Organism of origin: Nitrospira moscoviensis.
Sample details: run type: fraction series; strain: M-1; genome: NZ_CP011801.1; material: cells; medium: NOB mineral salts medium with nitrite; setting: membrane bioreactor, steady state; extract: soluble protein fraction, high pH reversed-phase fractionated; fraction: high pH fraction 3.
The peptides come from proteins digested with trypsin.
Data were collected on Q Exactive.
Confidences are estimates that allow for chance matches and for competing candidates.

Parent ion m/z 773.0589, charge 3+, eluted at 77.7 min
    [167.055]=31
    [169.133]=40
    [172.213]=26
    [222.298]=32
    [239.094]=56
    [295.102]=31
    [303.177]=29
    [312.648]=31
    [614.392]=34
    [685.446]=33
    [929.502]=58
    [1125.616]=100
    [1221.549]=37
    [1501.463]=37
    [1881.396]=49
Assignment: QGDVITEYQGTPVEDAVVLQR (prob. 0.90)
Mods: none
Molecular formula: C100H161N27O36
Theoretical neutral mass: 2316.1598 Da
Backbone bonds with an ion: 5 of 20
Protein match: Putative periplasmic serine endoprotease DegP-like (NITMOv2_0222, A0A0K2G6R1)
Taxon: Nitrospira moscoviensis
Stretches of unproven order: Q1-T11, P12-V13, E14-D15, V17-L19, Q20-R21
Peak annotations: 1125.616 [y10] | 929.502 [y8] | 614.392 [y5] | 685.446 [y6] | 303.177 [y2]